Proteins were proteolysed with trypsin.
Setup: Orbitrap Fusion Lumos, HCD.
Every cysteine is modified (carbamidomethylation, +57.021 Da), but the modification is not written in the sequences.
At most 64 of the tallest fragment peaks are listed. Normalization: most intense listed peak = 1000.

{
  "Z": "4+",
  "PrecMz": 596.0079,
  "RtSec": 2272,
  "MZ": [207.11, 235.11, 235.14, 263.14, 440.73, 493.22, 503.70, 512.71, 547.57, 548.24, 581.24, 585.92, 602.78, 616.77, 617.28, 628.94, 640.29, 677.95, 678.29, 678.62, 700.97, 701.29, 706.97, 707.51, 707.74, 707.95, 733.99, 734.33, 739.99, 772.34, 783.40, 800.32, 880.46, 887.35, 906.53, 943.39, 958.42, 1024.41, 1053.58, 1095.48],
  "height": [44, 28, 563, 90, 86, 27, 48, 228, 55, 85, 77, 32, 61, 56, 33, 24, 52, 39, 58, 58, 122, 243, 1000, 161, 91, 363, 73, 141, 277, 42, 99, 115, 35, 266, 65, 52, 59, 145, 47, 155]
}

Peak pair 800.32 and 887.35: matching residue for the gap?
The two peaks differ by 87.03; this matches serine (S), residue mass 87.03.

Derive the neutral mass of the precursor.
Neutral mass: 2380.002 Da; formula: (m/z − 1.00728) × 4.

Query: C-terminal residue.
R = arginine.

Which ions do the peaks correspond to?
706.97 y16^3 | 235.14 a2 | 739.99 y17^3 | 887.35 y7 | 512.71 y8^2 | 1024.41 y8 | 800.32 y6 | 263.14 b2 | 581.24 y9^2 | 678.29 y15^3 iso1 | 547.57 y12^3 | 640.29 y5 | 503.70 y8-H2O^2 | 207.11 internal SF-CO | 677.95 y15^3 | 585.92 y13^3 | 235.11 internal SF | 493.22 y4 | 628.94 y14^3

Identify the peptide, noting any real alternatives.
YVSFEDRHWHHSCFSCAR
Certainty: very strong, 99%

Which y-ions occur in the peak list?
y4, y5, y6, y7, y8, y9, y12, y13, y14, y15, y16 and y17.

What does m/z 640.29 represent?
For m/z 640.29, the assignment is y5: the last 5 residues (FSCAR), charge 1+.

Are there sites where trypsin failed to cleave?
Total missed: 1 (after R7).

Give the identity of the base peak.
m/z 706.97 is due to y16^3, that is, the last 16 residues (SFEDRHWHHSCFSCAR), charge 3+.